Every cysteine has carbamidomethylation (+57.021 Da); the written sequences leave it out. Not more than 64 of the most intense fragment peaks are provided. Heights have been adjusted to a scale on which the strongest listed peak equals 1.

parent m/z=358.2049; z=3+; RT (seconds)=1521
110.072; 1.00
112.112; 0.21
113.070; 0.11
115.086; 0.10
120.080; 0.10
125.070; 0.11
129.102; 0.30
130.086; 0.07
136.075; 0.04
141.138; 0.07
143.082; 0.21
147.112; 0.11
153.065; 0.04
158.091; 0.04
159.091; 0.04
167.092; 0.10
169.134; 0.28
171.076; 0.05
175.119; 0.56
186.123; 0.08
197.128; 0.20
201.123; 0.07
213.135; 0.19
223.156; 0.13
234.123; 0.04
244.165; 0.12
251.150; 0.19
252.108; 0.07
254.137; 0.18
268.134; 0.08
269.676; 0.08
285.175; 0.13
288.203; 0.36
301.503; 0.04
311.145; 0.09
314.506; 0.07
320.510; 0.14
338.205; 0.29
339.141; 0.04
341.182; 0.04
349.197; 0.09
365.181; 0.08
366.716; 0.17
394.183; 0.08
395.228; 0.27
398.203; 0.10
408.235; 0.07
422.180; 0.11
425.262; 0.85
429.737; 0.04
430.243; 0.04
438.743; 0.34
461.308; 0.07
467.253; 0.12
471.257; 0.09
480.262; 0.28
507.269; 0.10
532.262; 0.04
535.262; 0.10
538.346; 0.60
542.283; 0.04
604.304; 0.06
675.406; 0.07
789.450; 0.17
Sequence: [+26.0157]-LGSGGHLHLR (strong)
Calculated monoisotopic mass: 1071.5938 Da; Intensity explained: 66%; From protein: Growth/differentiation factor 15 (GDF15, Q99988); Species: Homo sapiens
Assignments: 110.07: immonium H | 112.11: a1 | 158.09: y1-NH3 | 169.13: a2 | 175.12: y1 | 197.13: b2 | 213.14: y3++ | 223.16: internal-HL-CO | 251.15: internal-HL | 252.11: internal-GGH | 268.13: b6++ | 269.68: y4++ | 288.20: y2 | 338.21: y5++ | 339.14: internal-SGGH | 341.18: b4 | 366.72: y6++ | 395.23: y7++ | 398.20: b5 | 408.24: y3-NH3 | 425.26: y3 | 429.74: y8-H2O++ | 438.74: y8++ | 467.25: y9++ | 507.27: a6 | 535.26: b6 | 538.35: y4 | 675.41: y5 | 789.45: y7

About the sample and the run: The sample derives from Homo sapiens. Conditioned medium filtered and concentrated (10 kDa), ethanol-precipitated, trypsin in-solution digest, SPE desalting; 1 µg peptide on nano-RSLC C18 50 cm, 180 min gradient, Q Exactive Plus, DDA top15 HCD. Sample details: strain: LN308 glioblastoma cell line; material: conditioned medium (secretome); medium: serum-free DMEM; extract: ethanol-precipitated proteins, tryptic digest. Digestion enzyme: trypsin. Fragmentation mode: HCD.